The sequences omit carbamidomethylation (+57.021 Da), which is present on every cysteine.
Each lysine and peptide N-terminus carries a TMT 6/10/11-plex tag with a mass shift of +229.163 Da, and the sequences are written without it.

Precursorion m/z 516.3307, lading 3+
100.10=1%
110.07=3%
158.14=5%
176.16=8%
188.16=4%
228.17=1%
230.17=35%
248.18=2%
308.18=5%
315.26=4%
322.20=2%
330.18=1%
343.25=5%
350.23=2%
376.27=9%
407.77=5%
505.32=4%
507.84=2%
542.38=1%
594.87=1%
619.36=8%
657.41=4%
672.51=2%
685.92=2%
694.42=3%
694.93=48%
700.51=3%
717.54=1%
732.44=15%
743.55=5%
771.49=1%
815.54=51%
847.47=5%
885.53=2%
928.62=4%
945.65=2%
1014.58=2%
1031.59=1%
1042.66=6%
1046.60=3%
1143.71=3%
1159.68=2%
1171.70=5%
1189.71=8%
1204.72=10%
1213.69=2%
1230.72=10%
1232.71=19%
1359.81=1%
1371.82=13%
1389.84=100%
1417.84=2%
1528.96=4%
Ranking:
* IKDLNEK: 80%
* LKDLNEK: 20%
Peak assignments (best match): {"intact tag": 230.17, "a1": 315.26, "b1": 343.25, "y1": 376.27, "y2": 505.32, "y3": 619.36, "a2": 672.51, "b2": 700.51, "y4": 732.44, "b3": 815.54, "y5": 847.47, "b4": 928.62, "b5": 1042.66, "a6": 1143.71, "b6": 1171.70, "y6": 1204.72}

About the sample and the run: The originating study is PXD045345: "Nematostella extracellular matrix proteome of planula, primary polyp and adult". The sample was prepared from Nematostella vectensis. The sample: material: decellularized mesoglea (extracellular matrix). The digest was prepared with trypsin. These spectra were measured on Q Exactive.